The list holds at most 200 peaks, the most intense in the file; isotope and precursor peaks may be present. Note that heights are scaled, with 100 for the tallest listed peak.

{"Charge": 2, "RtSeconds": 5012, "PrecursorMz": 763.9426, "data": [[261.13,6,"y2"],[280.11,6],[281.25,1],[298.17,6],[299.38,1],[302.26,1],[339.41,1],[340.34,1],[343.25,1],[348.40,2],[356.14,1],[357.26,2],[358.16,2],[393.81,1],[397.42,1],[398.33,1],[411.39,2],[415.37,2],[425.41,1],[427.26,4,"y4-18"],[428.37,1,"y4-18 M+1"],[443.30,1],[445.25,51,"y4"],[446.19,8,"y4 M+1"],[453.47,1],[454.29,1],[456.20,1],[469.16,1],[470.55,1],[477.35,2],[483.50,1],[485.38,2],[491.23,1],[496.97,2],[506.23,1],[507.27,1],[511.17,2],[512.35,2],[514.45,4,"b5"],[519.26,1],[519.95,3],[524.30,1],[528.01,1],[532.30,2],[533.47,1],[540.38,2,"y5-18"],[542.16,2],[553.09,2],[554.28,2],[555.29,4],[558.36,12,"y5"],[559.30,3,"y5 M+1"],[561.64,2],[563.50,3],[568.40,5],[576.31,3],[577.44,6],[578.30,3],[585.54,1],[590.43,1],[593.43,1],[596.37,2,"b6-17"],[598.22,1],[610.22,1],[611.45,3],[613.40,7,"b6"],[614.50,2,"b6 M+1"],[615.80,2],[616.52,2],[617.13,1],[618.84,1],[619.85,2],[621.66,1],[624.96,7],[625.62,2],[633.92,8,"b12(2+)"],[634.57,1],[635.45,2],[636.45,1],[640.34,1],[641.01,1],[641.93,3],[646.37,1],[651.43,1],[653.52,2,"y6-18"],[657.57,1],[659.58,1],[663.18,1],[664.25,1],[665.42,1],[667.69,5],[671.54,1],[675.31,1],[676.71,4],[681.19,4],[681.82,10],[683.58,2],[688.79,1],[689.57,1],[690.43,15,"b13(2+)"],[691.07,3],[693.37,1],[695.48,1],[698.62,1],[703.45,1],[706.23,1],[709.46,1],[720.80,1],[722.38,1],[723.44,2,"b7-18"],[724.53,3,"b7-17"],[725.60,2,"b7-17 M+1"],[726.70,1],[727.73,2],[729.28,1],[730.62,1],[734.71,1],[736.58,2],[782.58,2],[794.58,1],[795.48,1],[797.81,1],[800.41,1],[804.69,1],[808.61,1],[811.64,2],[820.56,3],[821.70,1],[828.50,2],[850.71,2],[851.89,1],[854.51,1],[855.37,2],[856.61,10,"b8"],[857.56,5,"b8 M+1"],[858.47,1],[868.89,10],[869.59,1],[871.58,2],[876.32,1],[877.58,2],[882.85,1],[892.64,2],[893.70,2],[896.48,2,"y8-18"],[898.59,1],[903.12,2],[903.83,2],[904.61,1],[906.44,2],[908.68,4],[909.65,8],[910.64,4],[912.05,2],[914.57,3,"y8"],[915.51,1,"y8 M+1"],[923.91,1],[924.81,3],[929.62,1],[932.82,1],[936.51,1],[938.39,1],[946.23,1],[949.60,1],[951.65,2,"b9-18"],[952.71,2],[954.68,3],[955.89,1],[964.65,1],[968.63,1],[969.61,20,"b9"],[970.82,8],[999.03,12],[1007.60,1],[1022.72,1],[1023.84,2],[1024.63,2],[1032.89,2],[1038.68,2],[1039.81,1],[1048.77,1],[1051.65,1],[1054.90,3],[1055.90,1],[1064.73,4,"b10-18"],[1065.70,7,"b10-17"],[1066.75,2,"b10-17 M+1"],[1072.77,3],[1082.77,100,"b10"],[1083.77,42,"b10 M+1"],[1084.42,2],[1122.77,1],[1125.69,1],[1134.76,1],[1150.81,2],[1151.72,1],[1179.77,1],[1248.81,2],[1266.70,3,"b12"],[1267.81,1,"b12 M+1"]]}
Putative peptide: KKVSAVQDILPSLE
How sure: 0.99
Alternatives: n/a
Modified residues: none
Monoisotopic mass: 1525.8716 Da
Error: -0.6 ppm
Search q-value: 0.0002
Protein's organism: Schizosaccharomyces pombe
Order not fixed by the main ion series: K1-A5, Q7-D8, P11-S12

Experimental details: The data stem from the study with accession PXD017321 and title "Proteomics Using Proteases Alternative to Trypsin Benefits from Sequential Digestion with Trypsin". Sample from Schizosaccharomyces pombe OY26. Sample details: strain: oy26; material: whole cell lysate; extract: in-gel digest with GluC. Proteolytic enzyme: Glu-C. MS instrument: LTQ Orbitrap Elite | fragmentation: CID. Fragment tolerance: 0.5 m/z.